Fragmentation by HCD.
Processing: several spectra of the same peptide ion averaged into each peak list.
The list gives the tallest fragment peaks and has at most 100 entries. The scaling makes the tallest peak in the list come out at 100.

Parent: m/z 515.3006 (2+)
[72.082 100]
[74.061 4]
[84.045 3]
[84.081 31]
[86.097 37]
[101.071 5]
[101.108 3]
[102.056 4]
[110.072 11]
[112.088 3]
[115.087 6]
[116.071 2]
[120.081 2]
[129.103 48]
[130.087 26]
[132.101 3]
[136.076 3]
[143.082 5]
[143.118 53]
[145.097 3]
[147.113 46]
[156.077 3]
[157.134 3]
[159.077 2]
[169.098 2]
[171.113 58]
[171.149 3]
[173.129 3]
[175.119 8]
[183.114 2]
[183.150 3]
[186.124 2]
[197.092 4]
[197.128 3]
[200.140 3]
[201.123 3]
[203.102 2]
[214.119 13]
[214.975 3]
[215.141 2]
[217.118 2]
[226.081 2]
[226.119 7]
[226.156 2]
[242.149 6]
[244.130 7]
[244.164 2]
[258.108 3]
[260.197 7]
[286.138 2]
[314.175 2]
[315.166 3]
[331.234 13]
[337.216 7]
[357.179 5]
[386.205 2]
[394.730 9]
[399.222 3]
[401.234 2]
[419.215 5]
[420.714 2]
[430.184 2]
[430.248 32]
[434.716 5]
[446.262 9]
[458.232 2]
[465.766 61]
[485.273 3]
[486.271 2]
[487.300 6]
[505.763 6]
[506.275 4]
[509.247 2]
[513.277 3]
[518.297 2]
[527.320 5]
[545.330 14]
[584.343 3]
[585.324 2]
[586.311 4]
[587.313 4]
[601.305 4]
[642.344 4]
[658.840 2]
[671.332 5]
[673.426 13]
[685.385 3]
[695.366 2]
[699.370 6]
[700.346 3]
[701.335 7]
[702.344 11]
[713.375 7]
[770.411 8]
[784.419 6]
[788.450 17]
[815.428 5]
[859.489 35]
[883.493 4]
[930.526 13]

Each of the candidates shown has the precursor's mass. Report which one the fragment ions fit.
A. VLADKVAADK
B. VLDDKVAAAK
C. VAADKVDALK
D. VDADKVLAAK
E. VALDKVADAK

C
How many b and y ions match? 6 for A, 4 for B, 21 for C, 5 for D and 9 for E.

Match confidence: near certain
What each peak is: 72.08 is imm. V, 465.77 is y9++, 171.11 is b2, 143.12 is a2, 129.10 is y1-H2O, 147.11 is y1, 86.10 is imm. L/I, 859.49 is y8, 430.25 is y8++, 84.08 is imm. K-NH3, 130.09 is y1-NH3, 788.45 is y7, 545.33 is y5, 331.23 is y3, 930.53 is y9, 673.43 is y6, 446.26 is y4, 394.73 is y7++, 770.41 is b8, 260.20 is y2, 244.13 is internal-DK, 337.22 is y6++, 699.37 is b7, 115.09 is internal-AA-CO, 242.15 is b3, 527.32 is y5-H2O, 143.08 is internal-AA, 357.18 is b4, 883.49 is b9, 485.27 is b5, 399.22 is internal-VDAL, 101.11 is imm. K, 258.11 is internal-AAD, 584.34 is b6, 315.17 is internal-ADK, 458.23 is internal-DKVD, 386.21 is internal-AADK, 286.14 is internal-VDA, 486.27 is b5 M+1